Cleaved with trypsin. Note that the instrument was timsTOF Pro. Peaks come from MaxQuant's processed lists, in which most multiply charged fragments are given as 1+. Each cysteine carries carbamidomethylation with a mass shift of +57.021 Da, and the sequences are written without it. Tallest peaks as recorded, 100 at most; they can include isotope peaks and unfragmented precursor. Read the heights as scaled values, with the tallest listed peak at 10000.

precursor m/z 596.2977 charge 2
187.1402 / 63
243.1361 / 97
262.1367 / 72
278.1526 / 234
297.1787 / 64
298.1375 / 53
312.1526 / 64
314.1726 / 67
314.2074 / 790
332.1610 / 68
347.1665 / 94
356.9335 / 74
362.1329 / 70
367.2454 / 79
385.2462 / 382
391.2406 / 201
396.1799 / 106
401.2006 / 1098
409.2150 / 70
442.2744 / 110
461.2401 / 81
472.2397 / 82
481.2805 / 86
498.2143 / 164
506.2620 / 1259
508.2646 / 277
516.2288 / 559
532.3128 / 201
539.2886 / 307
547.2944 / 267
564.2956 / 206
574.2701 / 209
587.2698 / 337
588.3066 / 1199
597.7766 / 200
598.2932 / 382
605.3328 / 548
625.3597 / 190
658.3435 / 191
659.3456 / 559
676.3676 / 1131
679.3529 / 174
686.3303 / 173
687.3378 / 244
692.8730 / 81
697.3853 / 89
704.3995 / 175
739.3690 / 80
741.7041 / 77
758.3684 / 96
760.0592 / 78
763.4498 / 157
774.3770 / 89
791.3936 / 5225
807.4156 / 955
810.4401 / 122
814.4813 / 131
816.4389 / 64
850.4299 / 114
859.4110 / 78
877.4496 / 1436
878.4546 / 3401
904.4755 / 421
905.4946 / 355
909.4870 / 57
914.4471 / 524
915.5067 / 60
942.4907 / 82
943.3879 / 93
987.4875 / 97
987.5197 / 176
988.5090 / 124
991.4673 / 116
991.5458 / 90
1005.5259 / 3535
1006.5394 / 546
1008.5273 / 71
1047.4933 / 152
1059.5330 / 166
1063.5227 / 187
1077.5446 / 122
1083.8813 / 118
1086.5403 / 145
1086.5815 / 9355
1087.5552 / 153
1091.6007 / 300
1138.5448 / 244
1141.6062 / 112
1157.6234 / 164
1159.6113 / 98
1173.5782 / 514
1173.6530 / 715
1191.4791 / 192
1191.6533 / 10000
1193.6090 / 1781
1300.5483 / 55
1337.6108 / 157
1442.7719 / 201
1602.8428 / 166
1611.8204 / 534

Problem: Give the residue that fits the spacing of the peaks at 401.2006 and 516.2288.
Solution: Here the gap is 115.0282, a match for aspartate (D) with its residue mass of 115.0269.

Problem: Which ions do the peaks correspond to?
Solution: y2+ (278.1526), y3+ (391.2406), y4+ (506.2620), y5+ (605.3328), y6+ (676.3676), y7+ (791.3936), y8+ (1005.5259), b3+ (401.2006), b4+ (516.2288), b5+ (587.2698), b6+ (686.3303), b8+ (914.4471), y5-NH3+ (588.3066), y6-NH3+ (659.3456), y7-NH3+ (774.3770), y8-H2O+ (987.5197), y8-NH3+ (988.5090), y9-NH3+ (1059.5330), b4-H2O+ (498.2143), a6+ (658.3435), int. AK(hib)DA (472.2397)

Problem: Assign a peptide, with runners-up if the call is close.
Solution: DAK(hib)DAVDLMK, 90%